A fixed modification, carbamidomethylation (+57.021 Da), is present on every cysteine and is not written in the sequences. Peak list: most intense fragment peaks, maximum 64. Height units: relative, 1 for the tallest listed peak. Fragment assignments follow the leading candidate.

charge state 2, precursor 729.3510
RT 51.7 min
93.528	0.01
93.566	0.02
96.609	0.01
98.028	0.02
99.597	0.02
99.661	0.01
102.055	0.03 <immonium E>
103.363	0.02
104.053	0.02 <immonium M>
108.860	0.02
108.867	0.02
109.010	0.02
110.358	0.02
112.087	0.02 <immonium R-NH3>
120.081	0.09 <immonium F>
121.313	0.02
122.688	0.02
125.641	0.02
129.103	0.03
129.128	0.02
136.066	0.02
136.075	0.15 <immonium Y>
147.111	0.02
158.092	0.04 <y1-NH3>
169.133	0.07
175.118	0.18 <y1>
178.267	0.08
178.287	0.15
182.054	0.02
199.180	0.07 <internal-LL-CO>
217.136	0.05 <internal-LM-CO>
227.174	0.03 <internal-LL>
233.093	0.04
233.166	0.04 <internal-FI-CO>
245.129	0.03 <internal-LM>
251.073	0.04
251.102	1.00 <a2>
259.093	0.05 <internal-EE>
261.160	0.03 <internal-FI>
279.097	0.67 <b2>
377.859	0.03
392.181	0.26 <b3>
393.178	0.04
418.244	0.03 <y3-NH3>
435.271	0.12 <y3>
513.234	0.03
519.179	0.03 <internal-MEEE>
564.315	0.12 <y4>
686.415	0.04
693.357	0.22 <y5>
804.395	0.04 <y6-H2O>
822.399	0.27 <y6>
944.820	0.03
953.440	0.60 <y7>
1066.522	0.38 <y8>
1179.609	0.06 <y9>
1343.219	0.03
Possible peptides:
  DYLLMEEEFIR 99%
PTMs: none
Elemental formula: C66H100N14O21S
Monoisotopic mass: 1456.6908 Da
Intensity explained: 83%
Protein: 26S proteasome regulatory subunit 4 (PSMC1, P62191)
Organism: Homo sapiens

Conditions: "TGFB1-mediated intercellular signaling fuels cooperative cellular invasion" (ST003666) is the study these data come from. This one is from Homo sapiens. The sample: material: conditioned medium; strain: follower subpopulation. The proteins were cleaved with trypsin. Instrument and fragmentation method: Thermo Orbitrap Fusion Lumos Tribrid, HCD.